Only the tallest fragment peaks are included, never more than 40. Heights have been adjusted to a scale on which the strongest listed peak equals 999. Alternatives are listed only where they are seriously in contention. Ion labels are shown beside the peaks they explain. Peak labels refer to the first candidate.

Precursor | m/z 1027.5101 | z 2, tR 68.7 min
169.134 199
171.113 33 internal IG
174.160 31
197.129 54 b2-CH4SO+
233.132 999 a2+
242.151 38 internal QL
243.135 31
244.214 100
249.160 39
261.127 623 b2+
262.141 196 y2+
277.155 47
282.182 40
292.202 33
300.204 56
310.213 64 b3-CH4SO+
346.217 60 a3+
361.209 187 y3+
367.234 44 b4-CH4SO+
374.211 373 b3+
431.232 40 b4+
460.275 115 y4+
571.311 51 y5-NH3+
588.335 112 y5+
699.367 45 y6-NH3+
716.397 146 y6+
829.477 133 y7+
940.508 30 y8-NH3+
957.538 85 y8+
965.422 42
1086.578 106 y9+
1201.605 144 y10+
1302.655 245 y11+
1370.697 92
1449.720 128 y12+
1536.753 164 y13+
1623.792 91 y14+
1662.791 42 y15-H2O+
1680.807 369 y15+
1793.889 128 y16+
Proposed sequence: M[Oxidation]IIGSSFTDEQLQQVVDK - very high
Chemical formula: C88H144N22O32S; Calculated mass: 2053.0038 Da; Protein: Calcineurin B subunit, putative (EHI_106670, C4MBI6); Species: Entamoeba histolytica; Precursor neutral mass: 2053.006 Da

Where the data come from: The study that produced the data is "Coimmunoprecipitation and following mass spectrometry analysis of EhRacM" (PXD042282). Organism: Entamoeba histolytica HM-1:IMSS. Digestion enzyme: trypsin. Acquisition instrument: Orbitrap Fusion Lumos.